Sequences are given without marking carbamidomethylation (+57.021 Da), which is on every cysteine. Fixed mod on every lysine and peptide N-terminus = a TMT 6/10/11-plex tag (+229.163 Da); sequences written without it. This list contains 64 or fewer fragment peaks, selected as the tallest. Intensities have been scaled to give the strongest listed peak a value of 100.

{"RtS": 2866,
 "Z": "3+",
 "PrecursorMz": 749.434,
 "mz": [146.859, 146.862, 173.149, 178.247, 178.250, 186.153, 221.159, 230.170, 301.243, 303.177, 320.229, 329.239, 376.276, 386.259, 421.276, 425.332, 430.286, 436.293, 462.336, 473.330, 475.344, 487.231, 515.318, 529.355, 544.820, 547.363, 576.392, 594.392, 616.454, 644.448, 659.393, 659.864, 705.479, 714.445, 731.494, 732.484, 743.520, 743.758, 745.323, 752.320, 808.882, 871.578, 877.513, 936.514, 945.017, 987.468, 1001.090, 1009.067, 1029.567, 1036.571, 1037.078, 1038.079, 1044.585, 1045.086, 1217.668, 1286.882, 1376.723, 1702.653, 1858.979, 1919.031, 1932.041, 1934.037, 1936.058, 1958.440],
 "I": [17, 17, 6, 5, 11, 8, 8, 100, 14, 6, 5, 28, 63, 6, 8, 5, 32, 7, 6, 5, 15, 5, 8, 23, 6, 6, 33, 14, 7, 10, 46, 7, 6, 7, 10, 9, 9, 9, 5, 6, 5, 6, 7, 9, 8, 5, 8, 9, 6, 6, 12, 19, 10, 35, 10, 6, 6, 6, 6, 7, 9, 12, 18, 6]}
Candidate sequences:
  GKVQGCETLRPGEK | almost certain, 99%
Mods: only the fixed ones
Elemental formula: C88[13C]12H171N24[15N]3O28S
Calculated monoisotopic mass: 2245.2821 Da
Bonds covered: 8 of 13
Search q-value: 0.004
Organism: Homo sapiens
Precursor neutral mass: 2245.280 Da
Fragment annotation:
- 230.170: tag ion
- 376.276: y1
- 436.293: b4(2+)
- 515.318: y7(2+)
- 544.820: b6(2+)
- 616.454: a2
- 644.448: b2
- 659.393: y4
- 659.864: b8(2+)
- 743.520: b3
- 743.758: parent-NH3(3+)
- 871.578: b4
- 1217.668: b7

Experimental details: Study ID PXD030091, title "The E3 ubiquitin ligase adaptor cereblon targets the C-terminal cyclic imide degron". The study's record names Homo sapiens and Bos taurus. Recorded for this sample: strain: MM.1S; material: cells. Protease for the digest: trypsin. Recorded with HCD fragmentation (instrument: Orbitrap Fusion Lumos).